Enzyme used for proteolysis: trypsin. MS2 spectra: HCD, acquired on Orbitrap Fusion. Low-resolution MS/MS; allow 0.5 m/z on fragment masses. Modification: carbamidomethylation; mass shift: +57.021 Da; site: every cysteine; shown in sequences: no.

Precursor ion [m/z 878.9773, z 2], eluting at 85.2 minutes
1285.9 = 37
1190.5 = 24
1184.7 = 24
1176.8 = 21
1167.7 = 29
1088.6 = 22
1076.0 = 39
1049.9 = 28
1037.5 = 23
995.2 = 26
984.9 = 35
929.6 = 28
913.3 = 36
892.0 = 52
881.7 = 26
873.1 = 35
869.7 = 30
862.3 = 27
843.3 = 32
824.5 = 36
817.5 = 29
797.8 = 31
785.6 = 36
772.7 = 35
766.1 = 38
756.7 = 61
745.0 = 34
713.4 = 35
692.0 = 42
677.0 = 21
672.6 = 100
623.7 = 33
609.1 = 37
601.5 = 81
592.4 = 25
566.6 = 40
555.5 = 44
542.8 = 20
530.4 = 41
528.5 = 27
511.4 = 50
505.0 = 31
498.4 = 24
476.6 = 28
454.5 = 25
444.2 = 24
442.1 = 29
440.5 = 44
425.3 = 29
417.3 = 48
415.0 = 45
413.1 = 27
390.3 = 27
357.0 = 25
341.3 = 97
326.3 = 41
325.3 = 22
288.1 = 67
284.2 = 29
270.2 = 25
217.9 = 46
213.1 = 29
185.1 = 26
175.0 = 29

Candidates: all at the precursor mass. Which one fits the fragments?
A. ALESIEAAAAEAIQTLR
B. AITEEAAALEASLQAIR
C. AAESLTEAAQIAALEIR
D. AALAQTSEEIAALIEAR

Answer C: AAESLTEAAQIAALEIR. b and y ion matches: 5 for A, 6 for B, 14 for C and 5 for D.

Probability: 0.99
Fragment assignments: y6 672.6, b4-H2O 341.3, y5 601.5, y2 288.1, y3 417.3, y4 530.4, y12 1285.9, y7 785.6, y9 984.9, y11-NH3 1167.7, y1 175.0, y10(2+) 528.5, y2-H2O 270.2, a5 444.2, y11 1184.7